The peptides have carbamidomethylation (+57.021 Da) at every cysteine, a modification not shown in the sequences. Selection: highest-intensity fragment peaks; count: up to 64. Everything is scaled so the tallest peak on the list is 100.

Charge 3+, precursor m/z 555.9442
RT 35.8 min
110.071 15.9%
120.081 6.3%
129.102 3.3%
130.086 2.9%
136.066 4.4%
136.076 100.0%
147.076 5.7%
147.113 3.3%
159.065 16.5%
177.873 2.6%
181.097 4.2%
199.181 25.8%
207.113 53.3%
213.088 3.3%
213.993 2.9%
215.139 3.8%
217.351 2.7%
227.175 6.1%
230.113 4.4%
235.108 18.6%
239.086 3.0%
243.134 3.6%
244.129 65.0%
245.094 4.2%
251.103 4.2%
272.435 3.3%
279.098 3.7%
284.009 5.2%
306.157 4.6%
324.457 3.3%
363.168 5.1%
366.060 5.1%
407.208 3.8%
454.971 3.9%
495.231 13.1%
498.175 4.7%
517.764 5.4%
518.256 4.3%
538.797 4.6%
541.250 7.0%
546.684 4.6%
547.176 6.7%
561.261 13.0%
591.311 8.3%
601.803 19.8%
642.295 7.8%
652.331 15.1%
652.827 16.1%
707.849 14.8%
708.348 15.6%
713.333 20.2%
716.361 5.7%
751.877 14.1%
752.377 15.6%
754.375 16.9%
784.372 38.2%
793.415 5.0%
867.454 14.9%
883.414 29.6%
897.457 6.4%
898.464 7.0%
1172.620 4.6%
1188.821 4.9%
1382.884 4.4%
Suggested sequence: YAQTPAHIAAFGGHPQ
Estimated confidence: secure, 99%
Modifications: none
Chemical formula: C76H108N22O21
Calculated mass: 1664.8059 Da
Backbone bonds with an ion: 13 of 15
Protein: Ankyrin repeat domain-containing protein 10 (ANKRD10, Q9NXR5)
Protein's organism: Homo sapiens
Labelled peaks: 136.076: Y immonium, 244.129: y2, 207.113: a2, 784.372: y8, 713.333: y7, 601.803: y12++, 235.108: b2, 652.827: y13++ isotope, 110.071: H immonium, 752.377: y15++ isotope, 708.348: y14-NH3++ isotope, 652.331: y13++, 707.849: y14-NH3++, 751.877: y15++, 495.231: y5, 561.261: b5, 642.295: y6, 898.464: y9 isotope, 897.457: y9, 120.081: F immonium, 716.361: y14++, 147.076: y1, 517.764: y10++, 363.168: b3, 306.157: PAH internal, 230.113: QT internal

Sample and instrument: The biological source of the sample is Homo sapiens. Method used for fragmentation: HCD.